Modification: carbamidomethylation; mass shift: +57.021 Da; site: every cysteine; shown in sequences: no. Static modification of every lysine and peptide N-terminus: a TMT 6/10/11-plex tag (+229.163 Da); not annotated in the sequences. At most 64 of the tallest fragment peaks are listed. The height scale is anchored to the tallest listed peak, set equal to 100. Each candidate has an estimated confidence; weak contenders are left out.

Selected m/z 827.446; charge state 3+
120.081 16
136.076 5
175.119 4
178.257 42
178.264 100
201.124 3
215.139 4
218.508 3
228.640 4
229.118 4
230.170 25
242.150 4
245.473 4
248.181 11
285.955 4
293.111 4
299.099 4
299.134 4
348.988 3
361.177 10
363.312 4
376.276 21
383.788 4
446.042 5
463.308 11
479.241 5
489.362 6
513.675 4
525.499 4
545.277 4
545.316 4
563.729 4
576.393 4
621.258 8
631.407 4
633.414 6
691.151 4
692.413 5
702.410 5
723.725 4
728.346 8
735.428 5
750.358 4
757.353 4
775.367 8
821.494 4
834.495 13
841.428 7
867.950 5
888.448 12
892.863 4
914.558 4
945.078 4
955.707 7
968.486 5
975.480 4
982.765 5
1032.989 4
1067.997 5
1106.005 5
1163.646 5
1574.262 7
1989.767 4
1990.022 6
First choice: DAEETISQTIDTIVDMIK (confidence 0.99)
Formula: C101[13C]8H184N22[15N]2O38S; Calculated mass: 2479.3133 Da; Share of listed intensity explained: 21%; Order not fixed by the main ion series: D1-E3, E4-T5, Q8-I10, D11-I13, D15-M16
Interpreted peaks:
120.081 16 ?
136.076 5 ?
175.119 4 ?
178.257 42 ?
178.264 100 ?
201.124 3 ?
215.139 4 ?
218.508 3 ?
228.640 4 ?
229.118 4 ?
230.170 25 whole tag
242.150 4 ?
245.473 4 ?
248.181 11 ?
285.955 4 ?
293.111 4 ?
299.099 4 ?
299.134 4 ?
348.988 3 ?
361.177 10 ?
363.312 4 ?
376.276 21 y1
383.788 4 ?
446.042 5 ?
463.308 11 ?
479.241 5 ?
489.362 6 y2
513.675 4 ?
525.499 4 ?
545.277 4 b3
545.316 4 ?
563.729 4 ?
576.393 4 ?
621.258 8 ?
631.407 4 ?
633.414 6 ?
691.151 4 ?
692.413 5 ?
702.410 5 ?
723.725 4 ?
728.346 8 ?
735.428 5 y4
750.358 4 ?
757.353 4 b5-H2O
775.367 8 b5
821.494 4 ?
834.495 13 y5
841.428 7 ?
867.950 5 ?
888.448 12 b6
892.863 4 ?
914.558 4 ?
945.078 4 ?
955.707 7 ?
968.486 5 ?
975.480 4 b7
982.765 5 ?
1032.989 4 ?
1067.997 5 ?
1106.005 5 ?
1163.646 5 y8
1574.262 7 ?
1989.767 4 ?
1990.022 6 ?

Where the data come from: The sample originates from Cricetulus griseus. The sample: tmt channels: CHO-K1-IgG cells, CHL-YN-IgG cells, lung tissue (triplicates); fraction: 12. Proteins were subjected to digestion with trypsin. Data were collected with HCD fragmentation on Orbitrap Fusion Lumos.